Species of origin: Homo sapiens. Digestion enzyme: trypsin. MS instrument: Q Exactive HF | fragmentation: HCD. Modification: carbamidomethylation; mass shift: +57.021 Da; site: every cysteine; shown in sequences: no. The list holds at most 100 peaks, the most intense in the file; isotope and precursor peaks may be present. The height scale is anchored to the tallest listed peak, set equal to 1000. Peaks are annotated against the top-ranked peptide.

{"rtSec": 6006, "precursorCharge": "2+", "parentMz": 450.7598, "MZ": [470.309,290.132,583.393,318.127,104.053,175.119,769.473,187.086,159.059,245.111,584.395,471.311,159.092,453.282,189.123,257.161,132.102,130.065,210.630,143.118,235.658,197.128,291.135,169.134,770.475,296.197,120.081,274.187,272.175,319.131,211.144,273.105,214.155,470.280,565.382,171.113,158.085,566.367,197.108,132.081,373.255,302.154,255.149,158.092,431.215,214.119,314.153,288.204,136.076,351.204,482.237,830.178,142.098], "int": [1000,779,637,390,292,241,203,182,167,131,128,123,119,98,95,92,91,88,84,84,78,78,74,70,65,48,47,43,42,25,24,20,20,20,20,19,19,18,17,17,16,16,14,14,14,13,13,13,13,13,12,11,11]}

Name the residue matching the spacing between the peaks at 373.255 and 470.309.
Taking the difference yields 97.054, in agreement with proline (P), residue mass 97.053.

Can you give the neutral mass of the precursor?
899.505 Da, where the mass equals 2 times (m/z − 1.00728).

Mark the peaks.
- 175.119: y1
- 274.187: y2
- 373.255: y3
- 470.309: y4
- 235.658: y4^2+
- 583.393: y5
- 769.473: y6
- 318.127: b2
- 431.215: b3
- 158.092: y1-NH3
- 257.161: y2-NH3
- 453.282: y4-NH3
- 566.367: y5-NH3
- 290.132: a2
- 169.134: internal-PV-CO
- 197.128: internal-PV
- 211.144: internal-LP
- 296.197: internal-PVV
- 104.053: immonium M
- 159.092: immonium W
- 291.135: a2 iso1
- 319.131: b2 iso1
- 471.311: y4 iso1
- 584.395: y5 iso1
- 770.475: y6 iso1

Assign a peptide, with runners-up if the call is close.
MWLPVVR, 99%

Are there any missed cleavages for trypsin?
Zero.